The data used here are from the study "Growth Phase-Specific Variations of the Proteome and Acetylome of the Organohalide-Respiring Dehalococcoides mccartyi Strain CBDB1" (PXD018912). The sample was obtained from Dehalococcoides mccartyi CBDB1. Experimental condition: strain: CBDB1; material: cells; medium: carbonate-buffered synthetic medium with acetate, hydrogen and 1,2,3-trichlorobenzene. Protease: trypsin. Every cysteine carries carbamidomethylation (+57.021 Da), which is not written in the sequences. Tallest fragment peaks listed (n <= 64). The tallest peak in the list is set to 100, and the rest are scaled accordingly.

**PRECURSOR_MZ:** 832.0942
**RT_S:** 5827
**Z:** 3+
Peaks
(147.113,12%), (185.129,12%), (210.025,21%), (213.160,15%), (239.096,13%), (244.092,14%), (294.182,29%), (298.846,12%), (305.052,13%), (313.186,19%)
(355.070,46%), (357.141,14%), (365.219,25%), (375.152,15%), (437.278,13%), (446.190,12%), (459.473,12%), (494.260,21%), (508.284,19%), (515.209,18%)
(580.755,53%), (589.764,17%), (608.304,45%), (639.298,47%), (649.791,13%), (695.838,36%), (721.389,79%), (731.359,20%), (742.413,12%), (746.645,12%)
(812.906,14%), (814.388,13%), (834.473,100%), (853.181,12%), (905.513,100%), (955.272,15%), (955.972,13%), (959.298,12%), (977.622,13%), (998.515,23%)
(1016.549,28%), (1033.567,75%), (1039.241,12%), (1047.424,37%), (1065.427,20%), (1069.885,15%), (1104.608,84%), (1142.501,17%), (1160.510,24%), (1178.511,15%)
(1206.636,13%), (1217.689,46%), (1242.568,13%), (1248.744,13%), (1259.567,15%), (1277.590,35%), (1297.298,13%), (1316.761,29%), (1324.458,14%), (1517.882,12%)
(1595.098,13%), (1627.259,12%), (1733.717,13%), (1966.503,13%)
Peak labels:
y1 +K	147.113
y2 +F	294.182
y3 +A	365.219
y4 +E	494.260
y5 +N	608.304
y6 +I	721.389
y7 +I	834.473
y8 +A	905.513
y9 +Q	1033.567
y10 +A	1104.608
y11 +L	1217.689
y12 +V	1316.761
b4	375.152
b5 +A	446.190
b12	1065.427
b13 +I	1178.511
b14 +V	1277.590
y9-NH3	1016.549
y9-H2O²⁺	508.284
b4-H2O	357.141
b12-H2O	1047.424
b13-H2O	1160.510
b14-H2O	1259.567
int LA	185.129
int IV	213.160
int NE	244.092
int LAQ	313.186
Candidates: {"TSDAAGDGTTTSIVLAQAIINEAFK": 0.50, "TSDAAGDGTTTSIVLAQALINEAFK": 0.50}
Measured neutral mass: 2493.261 Da